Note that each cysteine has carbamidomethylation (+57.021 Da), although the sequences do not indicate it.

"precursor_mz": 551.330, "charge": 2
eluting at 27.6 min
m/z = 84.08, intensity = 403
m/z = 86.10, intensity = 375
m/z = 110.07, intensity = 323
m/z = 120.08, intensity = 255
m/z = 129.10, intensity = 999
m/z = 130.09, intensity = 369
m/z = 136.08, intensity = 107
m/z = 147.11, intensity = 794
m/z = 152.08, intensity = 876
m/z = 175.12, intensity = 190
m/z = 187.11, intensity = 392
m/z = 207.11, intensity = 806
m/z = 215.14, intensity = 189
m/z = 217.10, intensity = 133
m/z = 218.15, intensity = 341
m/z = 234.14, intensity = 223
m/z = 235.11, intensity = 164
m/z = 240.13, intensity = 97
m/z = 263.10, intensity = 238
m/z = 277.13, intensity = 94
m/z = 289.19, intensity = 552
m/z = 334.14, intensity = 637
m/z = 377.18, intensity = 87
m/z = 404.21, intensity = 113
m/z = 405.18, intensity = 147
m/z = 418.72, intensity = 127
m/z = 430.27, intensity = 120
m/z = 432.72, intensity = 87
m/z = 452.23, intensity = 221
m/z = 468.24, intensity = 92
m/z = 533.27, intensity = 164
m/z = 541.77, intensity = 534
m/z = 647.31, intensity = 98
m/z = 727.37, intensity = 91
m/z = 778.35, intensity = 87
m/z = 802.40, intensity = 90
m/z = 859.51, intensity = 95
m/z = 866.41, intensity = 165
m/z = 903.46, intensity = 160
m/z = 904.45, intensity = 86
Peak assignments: y_1 +K 147.11 | y_7 859.51 | y_7^2 430.27 | y_1-H2O 129.10 | y_1-NH3 130.09 | a_2 215.14 | imm(K-NH3) 84.08 | imm(L/I) 86.10
Potential peptides:
1. IEKQITLEK: 60%
2. IEKKEEVVK: 25%
The fragments do not clearly separate these candidates.
Observed mass: 1100.645 Da

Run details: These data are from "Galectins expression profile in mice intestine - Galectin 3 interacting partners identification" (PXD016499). The biological material was derived from Mus musculus. Recorded for this sample: strain: C57BL/6; material: jejunum enterocytes. Digested with trypsin. Peptides were fragmented with HCD.